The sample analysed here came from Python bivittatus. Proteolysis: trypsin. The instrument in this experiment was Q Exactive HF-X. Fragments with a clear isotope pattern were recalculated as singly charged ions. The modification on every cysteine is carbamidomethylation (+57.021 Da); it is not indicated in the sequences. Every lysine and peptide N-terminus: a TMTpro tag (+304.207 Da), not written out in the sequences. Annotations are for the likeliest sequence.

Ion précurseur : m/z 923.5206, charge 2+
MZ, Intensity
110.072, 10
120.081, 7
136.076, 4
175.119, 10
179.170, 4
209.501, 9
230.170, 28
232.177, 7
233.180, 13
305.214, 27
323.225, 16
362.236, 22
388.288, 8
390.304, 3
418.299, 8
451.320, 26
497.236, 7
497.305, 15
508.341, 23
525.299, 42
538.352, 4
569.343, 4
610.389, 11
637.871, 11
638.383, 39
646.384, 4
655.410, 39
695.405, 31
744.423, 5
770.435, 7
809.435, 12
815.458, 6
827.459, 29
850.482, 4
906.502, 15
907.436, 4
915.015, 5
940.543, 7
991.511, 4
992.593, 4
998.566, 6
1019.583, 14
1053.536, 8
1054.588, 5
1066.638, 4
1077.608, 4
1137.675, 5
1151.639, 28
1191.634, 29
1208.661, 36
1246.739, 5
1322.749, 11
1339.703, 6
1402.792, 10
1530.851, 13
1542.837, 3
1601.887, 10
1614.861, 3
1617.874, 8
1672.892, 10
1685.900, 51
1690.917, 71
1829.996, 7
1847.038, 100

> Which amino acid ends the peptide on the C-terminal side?
The residue is lysine (K).

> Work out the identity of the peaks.
ion	m/z
y1	451.320
y2	508.341
y3	655.410
y4	770.435
y5	827.459
y6	940.543
y8	1054.588
y9	1151.639
y10	1208.661
b1	362.236
b2	525.299
b3	638.383
b4	695.405
b7	906.502
b8	1019.583
b10	1191.634
a2	497.305
a3	610.389
precursor-NH3²⁺	915.015
internal PGGIGD	497.236
Imm-F	120.081
Imm-Y	136.076
intact tag	305.214

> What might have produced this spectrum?
GYLGPGGIGDFGK (99%)

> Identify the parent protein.
Heparan-alpha-glucosaminide N-acetyltransferase isoform X1 (HGSNAT, A0A9F2W863), residues 468 to 480.

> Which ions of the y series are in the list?
y1, y2, y3, y4, y5, y6, y8, y9 and y10.

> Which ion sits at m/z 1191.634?
Ion: b10. m/z: 1191.634. Corresponds to the first 10 residues (GYLGPGGIGD), charge 1+.